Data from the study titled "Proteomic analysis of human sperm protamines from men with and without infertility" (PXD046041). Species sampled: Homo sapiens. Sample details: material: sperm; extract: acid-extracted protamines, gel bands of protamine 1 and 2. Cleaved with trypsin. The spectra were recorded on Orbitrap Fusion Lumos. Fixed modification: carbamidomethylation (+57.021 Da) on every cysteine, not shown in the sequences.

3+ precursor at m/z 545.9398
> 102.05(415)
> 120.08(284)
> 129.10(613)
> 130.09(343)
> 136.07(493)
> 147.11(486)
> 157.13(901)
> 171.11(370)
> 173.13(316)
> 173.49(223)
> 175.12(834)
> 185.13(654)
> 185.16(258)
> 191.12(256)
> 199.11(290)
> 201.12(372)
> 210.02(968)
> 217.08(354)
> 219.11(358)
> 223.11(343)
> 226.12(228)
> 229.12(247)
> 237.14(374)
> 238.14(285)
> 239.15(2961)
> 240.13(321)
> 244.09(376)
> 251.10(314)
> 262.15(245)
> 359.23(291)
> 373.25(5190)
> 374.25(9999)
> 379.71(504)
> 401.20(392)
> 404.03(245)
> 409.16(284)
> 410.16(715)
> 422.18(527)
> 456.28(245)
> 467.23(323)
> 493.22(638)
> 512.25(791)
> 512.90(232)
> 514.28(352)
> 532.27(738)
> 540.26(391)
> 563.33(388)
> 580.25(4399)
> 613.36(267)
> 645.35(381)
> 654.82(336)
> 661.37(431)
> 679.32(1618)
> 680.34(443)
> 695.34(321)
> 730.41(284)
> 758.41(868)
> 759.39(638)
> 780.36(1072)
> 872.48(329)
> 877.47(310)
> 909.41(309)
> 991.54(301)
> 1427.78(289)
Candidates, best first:
- IASELVNETVSACSR (99%)
Molecular formula: C66H114N20O26S | Calculated mass: 1634.7934 Da | Precursor error: +2.6 ppm | Matched intensity: 26% | Bonds covered: 12 of 14 | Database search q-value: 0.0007 | Source protein: A-kinase anchor protein 3 (AKAP3, O75969) | Residues: 174-188 | Neutral mass: 1634.798 Da
Ion assignments:
ion	m/z
y5+	580.25
y6+	679.32
y7+	780.36
a2+	157.13
y1+	175.12
b2+	185.13
y4+	493.22
y3+	422.18
imm. E	102.05
b4+	401.20
precursor-NH3+++	540.26
b5+	514.28
y8+	909.41
b6+	613.36
y2+	262.15